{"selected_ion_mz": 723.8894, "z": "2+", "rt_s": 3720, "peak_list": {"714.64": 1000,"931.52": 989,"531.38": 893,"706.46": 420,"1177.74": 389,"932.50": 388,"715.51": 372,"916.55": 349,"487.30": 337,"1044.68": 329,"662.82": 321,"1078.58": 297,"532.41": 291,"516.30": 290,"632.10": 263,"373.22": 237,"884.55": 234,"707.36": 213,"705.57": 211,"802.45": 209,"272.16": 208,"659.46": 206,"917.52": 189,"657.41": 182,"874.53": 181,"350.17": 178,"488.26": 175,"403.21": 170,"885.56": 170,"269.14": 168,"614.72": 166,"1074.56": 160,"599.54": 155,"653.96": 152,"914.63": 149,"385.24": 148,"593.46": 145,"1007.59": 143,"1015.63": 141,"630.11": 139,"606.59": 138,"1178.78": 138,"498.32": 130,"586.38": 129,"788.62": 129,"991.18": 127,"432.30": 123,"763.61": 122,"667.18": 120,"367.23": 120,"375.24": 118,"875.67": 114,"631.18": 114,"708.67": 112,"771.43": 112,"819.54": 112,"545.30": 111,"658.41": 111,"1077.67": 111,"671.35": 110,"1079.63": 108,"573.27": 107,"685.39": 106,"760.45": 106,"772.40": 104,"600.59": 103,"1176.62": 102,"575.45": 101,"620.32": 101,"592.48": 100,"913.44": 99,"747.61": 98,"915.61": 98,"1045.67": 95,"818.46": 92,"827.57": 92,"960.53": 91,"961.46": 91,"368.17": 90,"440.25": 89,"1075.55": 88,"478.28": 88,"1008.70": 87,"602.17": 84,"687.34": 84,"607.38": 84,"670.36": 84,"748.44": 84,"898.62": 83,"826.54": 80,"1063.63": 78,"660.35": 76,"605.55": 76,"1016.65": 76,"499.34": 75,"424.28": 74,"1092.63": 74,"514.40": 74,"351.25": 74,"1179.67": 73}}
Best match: MSALLGNTKPGASLS
Match confidence: 0.99
Also possible: none close
Modified residues: none
Formula: C61H107N17O21S
Matched intensity: 38%
Backbone bonds with an ion: 6 of 14
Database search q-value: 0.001
From protein: Uncharacterized protein (MXAN_2454, Q1D9J9)
Protein positions: 51-65
Neutral mass: 1445.764 Da
Peptide ends: one end was not made by the enzyme
Stretches of unproven order: M1-L4, P10-S15
Annotation:
- b3-H2O, 272.16
- a4, 375.24
- b4-H2O, 385.24
- b4, 403.21
- b5-H2O, 498.32
- b5, 516.30
- y6, 531.38
- y6 iso1, 532.41
- b6, 573.27
- y7, 659.46
- y7 iso1, 660.35
- b7-NH3, 670.36
- b7, 687.34
- prec-H2O^2, 714.64
- y8, 760.45
- b8-NH3, 771.43
- y9, 874.53
- y9 iso1, 875.67
- b9, 916.55
- b9 iso1, 917.52
- y10, 931.52
- y10 iso1, 932.50
- y11, 1044.68
- y11 iso1, 1045.67

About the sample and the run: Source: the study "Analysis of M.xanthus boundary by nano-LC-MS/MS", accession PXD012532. The sample was obtained from Myxococcus xanthus DK 1622. The peptides come from proteins digested with trypsin. Mass spectrometer LTQ Orbitrap Velos, fragmentation CID. Fragment masses are of low resolution, good to about 0.5 m/z.